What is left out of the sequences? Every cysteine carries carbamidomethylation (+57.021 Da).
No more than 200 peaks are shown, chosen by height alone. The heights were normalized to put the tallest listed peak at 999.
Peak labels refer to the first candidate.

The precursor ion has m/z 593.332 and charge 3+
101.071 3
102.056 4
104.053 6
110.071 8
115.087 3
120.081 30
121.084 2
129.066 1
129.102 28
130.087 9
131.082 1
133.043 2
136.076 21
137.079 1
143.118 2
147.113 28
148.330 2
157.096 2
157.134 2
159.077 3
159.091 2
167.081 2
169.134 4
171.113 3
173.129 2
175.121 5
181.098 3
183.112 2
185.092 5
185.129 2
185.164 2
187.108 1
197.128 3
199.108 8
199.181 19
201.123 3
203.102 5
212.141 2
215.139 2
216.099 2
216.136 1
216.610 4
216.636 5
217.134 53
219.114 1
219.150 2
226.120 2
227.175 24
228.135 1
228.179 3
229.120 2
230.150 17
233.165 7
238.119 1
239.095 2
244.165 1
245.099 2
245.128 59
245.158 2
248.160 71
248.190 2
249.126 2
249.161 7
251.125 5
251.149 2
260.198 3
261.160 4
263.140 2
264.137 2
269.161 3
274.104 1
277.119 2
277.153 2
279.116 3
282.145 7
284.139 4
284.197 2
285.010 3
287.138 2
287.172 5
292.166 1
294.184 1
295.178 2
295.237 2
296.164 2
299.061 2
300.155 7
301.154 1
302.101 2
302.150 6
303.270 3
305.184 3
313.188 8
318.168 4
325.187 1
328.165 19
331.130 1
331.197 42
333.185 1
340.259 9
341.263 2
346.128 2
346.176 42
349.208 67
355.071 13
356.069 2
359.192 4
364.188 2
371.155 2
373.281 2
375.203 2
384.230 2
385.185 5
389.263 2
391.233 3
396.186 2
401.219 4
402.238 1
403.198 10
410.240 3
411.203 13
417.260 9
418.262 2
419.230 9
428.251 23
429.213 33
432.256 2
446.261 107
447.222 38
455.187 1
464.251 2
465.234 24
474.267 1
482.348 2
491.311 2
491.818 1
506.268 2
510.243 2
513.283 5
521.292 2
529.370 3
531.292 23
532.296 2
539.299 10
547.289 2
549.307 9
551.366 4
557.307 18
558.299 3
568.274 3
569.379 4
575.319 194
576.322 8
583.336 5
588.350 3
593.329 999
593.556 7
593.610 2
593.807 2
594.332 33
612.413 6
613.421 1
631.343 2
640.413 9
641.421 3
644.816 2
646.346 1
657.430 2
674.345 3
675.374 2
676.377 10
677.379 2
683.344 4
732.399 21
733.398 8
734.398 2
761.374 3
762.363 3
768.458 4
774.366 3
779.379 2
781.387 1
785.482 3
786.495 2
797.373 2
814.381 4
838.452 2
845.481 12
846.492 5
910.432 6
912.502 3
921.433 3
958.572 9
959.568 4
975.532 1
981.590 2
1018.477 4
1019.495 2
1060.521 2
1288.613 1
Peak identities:
* 147.113 = y1
* 260.198 = y2
* 373.281 = y3
* 529.370 = y5
* 657.430 = y6
* 785.482 = y7
* 491.311 = y9++
* 261.160 = b2
* 547.289 = b5
* 129.102 = y1-H2O
* 130.087 = y1-NH3
* 768.458 = y7-NH3
* 779.379 = b7-H2O
* 233.165 = a2
* 593.329 = p+++
* 101.071 = Imm-Q
* 120.081 = Imm-F
* 136.076 = Imm-Y
* 121.084 = Imm-F 13C
* 137.079 = Imm-Y 13C
Possible sequences:
1) FLTNAYSPVQQGVIIK: good, 90%
PTMs: none
Monoisotopic mass: 1776.9774 Da
Cleavages seen: 9 of 15
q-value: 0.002
Neutral mass: 1776.974 Da
Probable co-eluting peptide: LLLLGSGVGTVR (2+, m/z 592.87): y1 175.121, b2 227.175, b3 340.259, y4 432.256, y6 588.350, y7 675.374, y8 732.399, y9 845.481, y10 958.572

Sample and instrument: Sampled organism(s): Homo sapiens. Non-targeted proteomics of post-mortem brain tissue from Parkinson's disease patients with a GBA1 mutation, idiopathic Parkinson's disease patients and matched controls. The study asks how protein levels and pathways differ between these groups across five brain regions. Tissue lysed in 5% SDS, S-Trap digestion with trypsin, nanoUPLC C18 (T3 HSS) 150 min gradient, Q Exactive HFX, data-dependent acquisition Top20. The sample: material: brain tissue; clinical group: idiopathic Parkinson's disease. Digestion of the proteins employed trypsin. Fragmentation type: HCD.